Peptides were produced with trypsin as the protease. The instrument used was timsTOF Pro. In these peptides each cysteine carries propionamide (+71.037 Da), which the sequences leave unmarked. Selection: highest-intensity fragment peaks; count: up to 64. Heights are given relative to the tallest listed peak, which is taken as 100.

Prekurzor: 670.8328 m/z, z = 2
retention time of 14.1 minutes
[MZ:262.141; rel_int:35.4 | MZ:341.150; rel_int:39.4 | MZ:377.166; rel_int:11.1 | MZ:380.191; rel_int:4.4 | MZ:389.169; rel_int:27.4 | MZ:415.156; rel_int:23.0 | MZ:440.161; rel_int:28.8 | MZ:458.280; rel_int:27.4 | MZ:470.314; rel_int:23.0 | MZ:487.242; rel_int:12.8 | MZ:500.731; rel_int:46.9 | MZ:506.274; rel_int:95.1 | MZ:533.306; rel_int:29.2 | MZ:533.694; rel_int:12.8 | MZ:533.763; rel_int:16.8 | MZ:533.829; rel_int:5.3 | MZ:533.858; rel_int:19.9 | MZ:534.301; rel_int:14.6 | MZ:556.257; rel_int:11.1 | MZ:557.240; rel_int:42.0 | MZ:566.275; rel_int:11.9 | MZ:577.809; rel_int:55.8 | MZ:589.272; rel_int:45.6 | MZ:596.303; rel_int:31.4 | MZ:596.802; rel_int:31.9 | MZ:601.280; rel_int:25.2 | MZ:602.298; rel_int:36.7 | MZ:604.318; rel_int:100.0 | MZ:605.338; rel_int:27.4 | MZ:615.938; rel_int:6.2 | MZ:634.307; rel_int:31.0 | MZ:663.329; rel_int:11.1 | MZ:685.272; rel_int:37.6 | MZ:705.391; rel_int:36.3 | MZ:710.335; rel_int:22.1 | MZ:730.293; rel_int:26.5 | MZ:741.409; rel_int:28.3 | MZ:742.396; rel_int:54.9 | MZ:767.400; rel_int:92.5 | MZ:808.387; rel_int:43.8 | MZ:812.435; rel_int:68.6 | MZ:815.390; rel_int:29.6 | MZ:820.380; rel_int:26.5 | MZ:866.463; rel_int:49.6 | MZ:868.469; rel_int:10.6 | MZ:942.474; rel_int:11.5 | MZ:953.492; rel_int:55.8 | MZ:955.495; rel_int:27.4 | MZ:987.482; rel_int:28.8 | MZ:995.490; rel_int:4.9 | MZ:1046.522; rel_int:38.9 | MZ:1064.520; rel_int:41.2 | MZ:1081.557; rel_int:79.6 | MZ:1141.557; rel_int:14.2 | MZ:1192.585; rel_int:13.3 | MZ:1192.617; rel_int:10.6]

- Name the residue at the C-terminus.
  That is lysine (K).

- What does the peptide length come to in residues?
  A total of 11 residues.

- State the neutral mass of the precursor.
  Taking the proton mass 1.00728 off the m/z and then multiplying by 2 gives 1339.651 Da.

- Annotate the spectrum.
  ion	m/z
y2	262.141
y3	377.166
y5	604.318
y6	767.400
y7	866.463
y8	953.492
y9	1081.557
y4-H2O	487.242
y9-NH3	1064.520
y10-NH3	1192.585
y10-H2O^2	596.303
y10-NH3^2	596.802
b5-H2O	556.257
b5-NH3	557.240
b10-NH3^2	589.272

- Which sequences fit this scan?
  1. MQQSVYVKDDK [99%]

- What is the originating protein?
  Kinectin (KTN1, Q86UP2), residues 671 to 681.

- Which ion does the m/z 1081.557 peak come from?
  Identity of m/z 1081.557: y9 - the last 9 residues (QSVYVKDDK), charge 1+.